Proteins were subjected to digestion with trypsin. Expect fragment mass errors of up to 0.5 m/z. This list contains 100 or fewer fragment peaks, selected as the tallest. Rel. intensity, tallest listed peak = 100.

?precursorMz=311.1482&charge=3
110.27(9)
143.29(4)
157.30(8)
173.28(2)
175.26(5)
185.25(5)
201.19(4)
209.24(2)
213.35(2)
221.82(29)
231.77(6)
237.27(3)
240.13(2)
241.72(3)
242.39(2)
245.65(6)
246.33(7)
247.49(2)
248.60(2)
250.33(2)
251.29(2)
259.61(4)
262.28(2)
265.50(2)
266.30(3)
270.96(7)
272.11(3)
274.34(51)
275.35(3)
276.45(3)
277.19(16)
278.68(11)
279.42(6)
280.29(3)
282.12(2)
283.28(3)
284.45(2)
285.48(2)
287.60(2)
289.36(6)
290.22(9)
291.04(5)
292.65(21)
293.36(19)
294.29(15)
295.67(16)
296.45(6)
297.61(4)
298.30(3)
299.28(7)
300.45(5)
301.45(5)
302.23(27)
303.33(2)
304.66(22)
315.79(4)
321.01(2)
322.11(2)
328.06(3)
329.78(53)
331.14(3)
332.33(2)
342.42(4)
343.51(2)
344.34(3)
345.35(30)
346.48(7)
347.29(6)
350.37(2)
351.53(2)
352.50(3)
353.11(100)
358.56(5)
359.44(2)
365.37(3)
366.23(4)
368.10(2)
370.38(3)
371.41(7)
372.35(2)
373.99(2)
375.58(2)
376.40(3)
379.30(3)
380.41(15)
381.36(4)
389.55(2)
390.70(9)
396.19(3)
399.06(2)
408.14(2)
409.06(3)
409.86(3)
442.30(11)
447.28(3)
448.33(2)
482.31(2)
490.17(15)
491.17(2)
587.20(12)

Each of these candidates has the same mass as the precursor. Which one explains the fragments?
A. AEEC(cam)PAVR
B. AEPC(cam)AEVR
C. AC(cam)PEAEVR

A fits best. b and y ions with a match: 12 for A, 6 for B and 6 for C.

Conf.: near certain, 99%
Fragment annotation:
y2	274.34
y3	345.35
y4	442.30
y4²⁺	221.82
b2	201.19
b4	490.17
b5	587.20
b6²⁺	329.78
b4+i	491.17